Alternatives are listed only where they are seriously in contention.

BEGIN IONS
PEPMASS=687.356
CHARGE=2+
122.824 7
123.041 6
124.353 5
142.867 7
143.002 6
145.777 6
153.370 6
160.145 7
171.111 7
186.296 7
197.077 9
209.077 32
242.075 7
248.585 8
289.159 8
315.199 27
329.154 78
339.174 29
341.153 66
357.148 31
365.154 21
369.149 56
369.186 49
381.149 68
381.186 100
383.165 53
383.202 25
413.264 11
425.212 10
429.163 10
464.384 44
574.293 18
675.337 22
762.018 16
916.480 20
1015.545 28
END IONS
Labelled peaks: y2 289.159 | y5 574.293 | y6 675.337 | y8 916.480 | y9 1015.545 | b3-H2O 242.075
Likeliest peptide: DGSVVQLTAVDNR
Posterior probability: 90%
PTMs: none
Intensity explained: 11%
Measured neutral mass: 1372.697 Da
Order not fixed by the main ion series: D1-V4, Q6-L7, A9-D11, N12-R13

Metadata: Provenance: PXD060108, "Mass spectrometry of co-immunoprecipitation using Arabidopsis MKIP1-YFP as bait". The analysed material came from Arabidopsis thaliana. Co-immunoprecipitation with anti-YFP beads coupled to shotgun proteomics was used to identify proteins bound to the plastid protein MKIP1 in Arabidopsis lines expressing MKIP1-YFP, with untransformed wild-type (Col-0) plants as controls. Three independent experiments with multiple replicate plants were analysed separately. Recorded for this sample: strain: Col-0; extract: anti-YFP co-immunoprecipitate. Peptides were produced with trypsin as the protease. The spectra were recorded on Q Exactive. Fragment peaks have been charge-reduced to 1+ wherever their charge could be determined.